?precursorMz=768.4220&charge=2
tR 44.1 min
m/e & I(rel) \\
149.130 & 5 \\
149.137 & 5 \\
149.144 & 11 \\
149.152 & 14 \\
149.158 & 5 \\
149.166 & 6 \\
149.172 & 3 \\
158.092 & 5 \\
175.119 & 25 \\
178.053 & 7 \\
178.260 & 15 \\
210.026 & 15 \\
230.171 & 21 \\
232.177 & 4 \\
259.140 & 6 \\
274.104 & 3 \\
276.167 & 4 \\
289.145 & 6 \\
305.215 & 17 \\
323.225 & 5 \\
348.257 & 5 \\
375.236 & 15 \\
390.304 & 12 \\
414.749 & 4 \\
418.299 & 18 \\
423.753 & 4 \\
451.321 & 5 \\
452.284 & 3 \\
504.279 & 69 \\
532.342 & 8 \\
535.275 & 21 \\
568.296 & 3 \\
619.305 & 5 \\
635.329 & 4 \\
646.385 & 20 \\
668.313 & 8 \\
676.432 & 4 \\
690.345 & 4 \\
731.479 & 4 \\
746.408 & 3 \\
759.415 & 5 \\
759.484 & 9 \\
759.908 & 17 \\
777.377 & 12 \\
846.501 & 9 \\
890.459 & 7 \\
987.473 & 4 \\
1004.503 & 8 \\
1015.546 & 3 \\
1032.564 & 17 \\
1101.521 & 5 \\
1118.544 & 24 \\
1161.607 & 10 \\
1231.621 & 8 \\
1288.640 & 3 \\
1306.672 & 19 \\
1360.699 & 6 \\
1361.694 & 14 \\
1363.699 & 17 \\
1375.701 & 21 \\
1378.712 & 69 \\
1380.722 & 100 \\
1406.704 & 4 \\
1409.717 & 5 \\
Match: [+304.2071]-LNNLSADEVTR
Probability correct: 0.99
Share of listed intensity explained: 42%
Cleavages seen: 10 of 10
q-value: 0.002
Source protein: NADH dehydrogenase [ubiquinone] 1 alpha subcomplex subunit 2 (Ndufa2, Q9CQ75)
Protein's organism: Mus musculus
Measured neutral mass: 1534.829 Da
Interpreted peaks: y1-NH3 158.092 | y1 175.119 | y2-NH3 259.140 | internal SAD 274.104 | y2 276.167 | intact tag 305.215 | y3 375.236 | a1 390.304 | b1 418.299 | y4 504.279 | b2 532.342 | y5 619.305 | b3 646.385 | y6 690.345 | parent-H2O++ 759.415 | parent-NH3++ 759.908 | y7 777.377 | b5 846.501 | y8 890.459 | y9-NH3 987.473 | y9 1004.503 | b7-NH3 1015.546 | b7 1032.564 | y10-NH3 1101.521 | y10 1118.544 | b8 1161.607

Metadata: The sample was taken from Mus musculus. Recorded for this sample: material: heart. Digest: trypsin. The measurements used Orbitrap Fusion Lumos as the mass spectrometer and HCD for fragmentation.